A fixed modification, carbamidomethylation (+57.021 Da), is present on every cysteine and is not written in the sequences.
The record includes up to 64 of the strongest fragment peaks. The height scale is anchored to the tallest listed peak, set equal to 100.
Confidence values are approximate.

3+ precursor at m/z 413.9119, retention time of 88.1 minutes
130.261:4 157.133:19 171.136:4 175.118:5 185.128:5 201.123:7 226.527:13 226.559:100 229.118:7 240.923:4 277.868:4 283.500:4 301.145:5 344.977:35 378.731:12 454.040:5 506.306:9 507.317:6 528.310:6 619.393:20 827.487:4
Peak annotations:
* 619.39 = y5
* 157.13 = a2
* 378.73 = y6 2+
* 506.31 = y4
* 528.31 = y9 2+
* 185.13 = b2
* 175.12 = y1
* 827.49 = y7
Rank 1: ALDLAHLLAFR
Reliability: 75%
Competing matches: ALDLAHLIAFR, 25%
Mass alone cannot separate the I and L versions.
Measured neutral mass: 1238.714 Da

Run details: This sample is of Fomitopsis pinicola origin. The enzyme used for digestion was trypsin. Instrument for these spectra: Orbitrap Exploris 480.